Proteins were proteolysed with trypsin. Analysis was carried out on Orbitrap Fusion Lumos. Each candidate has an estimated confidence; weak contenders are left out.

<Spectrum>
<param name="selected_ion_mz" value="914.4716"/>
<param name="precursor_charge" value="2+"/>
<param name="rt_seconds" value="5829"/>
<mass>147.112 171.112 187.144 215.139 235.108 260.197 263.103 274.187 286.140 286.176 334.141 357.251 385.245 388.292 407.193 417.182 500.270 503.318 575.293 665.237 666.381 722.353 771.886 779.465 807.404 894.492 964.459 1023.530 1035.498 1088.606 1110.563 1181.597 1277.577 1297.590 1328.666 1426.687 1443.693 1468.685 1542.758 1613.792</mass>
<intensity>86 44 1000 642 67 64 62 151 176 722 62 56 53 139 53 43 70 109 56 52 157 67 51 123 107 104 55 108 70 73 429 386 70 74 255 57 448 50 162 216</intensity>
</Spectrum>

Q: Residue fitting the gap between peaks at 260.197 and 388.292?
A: The match is lysine (K): gap 128.095, residue mass 128.095.

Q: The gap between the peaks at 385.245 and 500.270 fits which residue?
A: The gap equals 115.025 and corresponds to aspartate (D), which has a residue mass of 115.027.

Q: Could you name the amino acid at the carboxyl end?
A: Lysine, symbol K.

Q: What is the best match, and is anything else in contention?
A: TIAVDFASEDIYDKIK
Confidence: 0.99
Lower-ranked matches: none

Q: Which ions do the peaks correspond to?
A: [(187.144, "a(2)"), (286.176, "b(3)"), (215.139, "b(2)"), (1443.693, "y(12)"), (1110.563, "y(9)"), (1181.597, "y(10)"), (1328.666, "y(11)"), (1613.792, "y(14)"), (286.140, "int. AVD"), (1542.758, "y(13)"), (666.381, "y(5)"), (388.292, "y(3)"), (779.465, "y(6)"), (503.318, "y(4)"), (1023.530, "y(8)"), (807.404, "y(14) 2+"), (894.492, "y(7)"), (147.112, "y(1)"), (500.270, "b(5)"), (722.353, "y(12) 2+"), (235.108, "int. DF-CO"), (260.197, "y(2)"), (263.103, "int. DF"), (334.141, "int. DFA"), (1426.687, "y(12)-NH3"), (357.251, "a(4)"), (385.245, "b(4)"), (407.193, "int. YDK"), (771.886, "y(13) 2+"), (171.112, "int. AV")]

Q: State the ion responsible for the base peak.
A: The identity of the m/z 187.144 peak is a(2): the first 2 residues (TI), charge 1+, minus CO.